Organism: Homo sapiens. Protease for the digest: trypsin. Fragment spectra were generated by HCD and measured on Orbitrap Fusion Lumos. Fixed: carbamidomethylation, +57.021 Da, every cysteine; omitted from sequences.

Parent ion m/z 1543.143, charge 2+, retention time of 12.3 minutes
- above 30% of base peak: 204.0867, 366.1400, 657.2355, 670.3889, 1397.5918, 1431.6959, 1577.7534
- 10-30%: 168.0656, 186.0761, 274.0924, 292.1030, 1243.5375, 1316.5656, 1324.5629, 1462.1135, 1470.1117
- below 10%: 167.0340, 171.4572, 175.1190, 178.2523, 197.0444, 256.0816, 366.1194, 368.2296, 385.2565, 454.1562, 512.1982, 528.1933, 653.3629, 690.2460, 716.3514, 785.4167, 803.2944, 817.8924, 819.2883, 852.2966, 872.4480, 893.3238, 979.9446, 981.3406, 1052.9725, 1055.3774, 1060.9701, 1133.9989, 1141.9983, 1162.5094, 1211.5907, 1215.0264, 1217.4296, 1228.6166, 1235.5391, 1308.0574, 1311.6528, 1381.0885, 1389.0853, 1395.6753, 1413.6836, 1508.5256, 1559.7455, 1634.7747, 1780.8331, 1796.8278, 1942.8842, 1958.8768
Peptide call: EN(+1856.66)ISDPTSPLR
Conf.: 0.90
Molecular formula: C122H201N19O72 | Theoretical neutral mass: 3084.2651 Da | From protein: Immunoglobulin J chain (JCHAIN, P01591) | Position in protein: 70-80 | Residues the ladder does not order: E1-I3, P6-S8, P9-L10
Fragment ions: oxonium HexNAc-2H2O 168.07 | y1 175.12 | oxonium HexNAc-H2O 186.08 | oxonium HexNAc 204.09 | oxonium NeuAc-H2O 274.09 | oxonium NeuAc 292.10 | oxonium HexHexNAc 366.14 | y3-17 368.23 | y3 385.26 | oxonium HexHexNAcFuc 512.20 | oxonium Hex2HexNAc 528.19 | y6-17 653.36 | oxonium HexHexNAcNeuAc 657.24 | y6 670.39 | Y1^2 716.35 | y7 785.42 | Y2^2 817.89 | y8 872.45 | Y4^2 979.94 | Y5^2 1060.97 | Y0 1228.62 | Y1 1431.70 | Y1+Fuc 1577.75 | Y2 1634.77 | Y2+Fuc 1780.83 | Y3 1796.83 | Y4 1958.88